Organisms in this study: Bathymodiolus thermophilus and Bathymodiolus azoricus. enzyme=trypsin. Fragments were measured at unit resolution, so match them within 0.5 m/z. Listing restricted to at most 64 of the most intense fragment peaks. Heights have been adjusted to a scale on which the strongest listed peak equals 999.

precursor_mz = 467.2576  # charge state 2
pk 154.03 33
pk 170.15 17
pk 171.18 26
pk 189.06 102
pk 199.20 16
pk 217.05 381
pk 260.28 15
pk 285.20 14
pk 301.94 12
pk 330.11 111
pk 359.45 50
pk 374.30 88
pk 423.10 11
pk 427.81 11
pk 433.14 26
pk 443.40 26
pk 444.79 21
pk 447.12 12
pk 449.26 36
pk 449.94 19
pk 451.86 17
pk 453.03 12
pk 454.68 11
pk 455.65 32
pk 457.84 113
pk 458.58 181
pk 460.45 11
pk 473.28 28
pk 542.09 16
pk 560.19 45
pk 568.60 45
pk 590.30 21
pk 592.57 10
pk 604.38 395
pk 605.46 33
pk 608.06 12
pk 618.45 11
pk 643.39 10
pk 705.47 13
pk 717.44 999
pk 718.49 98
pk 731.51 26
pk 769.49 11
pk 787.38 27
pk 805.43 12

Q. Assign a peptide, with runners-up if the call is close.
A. SEIMVNIK (firm, 99%)

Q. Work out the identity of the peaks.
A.
mz,ion
189.06,a2
217.05,b2
330.11,b3
359.45,y6(2+)
374.30,y3
433.14,a4
458.58,precursor-H2O(2+)
473.28,y4
560.19,b5
604.38,y5
605.46,y5 isotope
717.44,y6
718.49,y6 isotope
787.38,b7

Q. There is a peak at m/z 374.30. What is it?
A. The peak at m/z 374.30 is the ion y3, which here means the last 3 residues (NIK), charge 1+.